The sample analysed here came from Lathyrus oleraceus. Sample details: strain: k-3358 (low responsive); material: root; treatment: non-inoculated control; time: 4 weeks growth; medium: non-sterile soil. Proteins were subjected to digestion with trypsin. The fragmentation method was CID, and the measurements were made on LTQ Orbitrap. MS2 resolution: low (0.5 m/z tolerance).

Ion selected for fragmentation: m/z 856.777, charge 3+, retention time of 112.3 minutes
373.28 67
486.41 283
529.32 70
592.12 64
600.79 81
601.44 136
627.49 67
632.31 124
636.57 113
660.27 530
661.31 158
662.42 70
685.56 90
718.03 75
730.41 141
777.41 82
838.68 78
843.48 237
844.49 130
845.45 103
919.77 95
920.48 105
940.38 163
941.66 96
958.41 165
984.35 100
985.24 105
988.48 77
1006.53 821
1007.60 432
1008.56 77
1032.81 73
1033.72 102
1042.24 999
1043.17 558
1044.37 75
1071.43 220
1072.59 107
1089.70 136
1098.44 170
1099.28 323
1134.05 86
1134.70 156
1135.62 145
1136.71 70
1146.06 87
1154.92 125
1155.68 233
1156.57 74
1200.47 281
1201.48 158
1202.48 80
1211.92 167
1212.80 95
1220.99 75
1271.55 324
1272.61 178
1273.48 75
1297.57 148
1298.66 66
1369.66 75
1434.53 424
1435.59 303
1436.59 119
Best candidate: RGPSMMPGGSIEAYKYIEDILLK
ID confidence: high
Modifications: none
Monoisotopic mass: 2567.3128 Da
Bonds covered: 15 of 22
Species: Pisum sativum
Identified fragments: y3 = 373.28 | y4 = 486.41 | y5 = 601.44 | y6 = 730.41 | y7 = 843.48 | y8 = 1006.53 | y9 = 1134.70 | y10 = 1297.57 | b5 = 529.32 | b6 = 660.27 | b10 = 958.41 | b11 = 1071.43 | b12 = 1200.47 | b12++ = 600.79 | b13 = 1271.55 | b13++ = 636.57 | b14 = 1434.53 | b14++ = 718.03 | b17++ = 919.77 | b18++ = 984.35 | b19++ = 1042.24 | b20++ = 1098.44 | b21++ = 1154.92 | b22++ = 1211.92 | y8-H2O = 988.48 | b10-H2O = 940.38 | b13-H2O++ = 627.49 | b20-H2O++ = 1089.70 | b21-H2O++ = 1146.06 | a6 = 632.31 | b6 iso1 = 661.31 | y7 iso1 = 844.49 | y8 iso1 = 1007.60 | b11 iso1 = 1072.59 | b12 iso1 = 1201.48 | b13 iso1 = 1272.61 | y10 iso1 = 1298.66 | b14 iso1 = 1435.59